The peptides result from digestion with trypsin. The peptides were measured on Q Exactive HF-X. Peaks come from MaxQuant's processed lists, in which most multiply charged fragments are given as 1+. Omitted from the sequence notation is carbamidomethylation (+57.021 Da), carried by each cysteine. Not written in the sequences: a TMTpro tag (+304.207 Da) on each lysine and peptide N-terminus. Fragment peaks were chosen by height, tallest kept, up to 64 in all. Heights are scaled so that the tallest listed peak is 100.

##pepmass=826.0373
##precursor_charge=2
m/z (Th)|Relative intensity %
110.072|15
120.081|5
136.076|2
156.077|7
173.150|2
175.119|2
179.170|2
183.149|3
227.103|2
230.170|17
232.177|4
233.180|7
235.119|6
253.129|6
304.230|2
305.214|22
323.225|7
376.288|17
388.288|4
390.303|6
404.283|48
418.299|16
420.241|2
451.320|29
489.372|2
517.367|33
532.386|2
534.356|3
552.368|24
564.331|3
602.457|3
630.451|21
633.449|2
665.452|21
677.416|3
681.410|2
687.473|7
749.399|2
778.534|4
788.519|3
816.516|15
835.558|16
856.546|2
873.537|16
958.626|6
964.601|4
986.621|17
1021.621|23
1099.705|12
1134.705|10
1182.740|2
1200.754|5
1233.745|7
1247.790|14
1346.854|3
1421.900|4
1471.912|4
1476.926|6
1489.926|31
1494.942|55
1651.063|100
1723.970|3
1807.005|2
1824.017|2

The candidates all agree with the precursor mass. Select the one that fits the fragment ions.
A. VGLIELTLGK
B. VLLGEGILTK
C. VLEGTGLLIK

B.

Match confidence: almost certain
Peaks accounted for: y1 +K 451.32, y2 +T 552.37, y3 +L 665.45, y4 +I 778.53, y5 +G 835.56, y6 +E 964.60, y7 +G 1021.62, y8 +L 1134.71, y9 +L 1247.79, b1 +V 404.28, b2 +L 517.37, b3 +L 630.45, b4 +G 687.47, b5 +E 816.52, b6 +G 873.54, b7 +I 986.62, b8 +L 1099.71, b9 +T 1200.75, y2-H2O 534.36, b9-H2O 1182.74, a1 376.29, a2 489.37, a3 602.46, a5 788.52, a7 958.63, precursor 1651.06, tag ion 305.21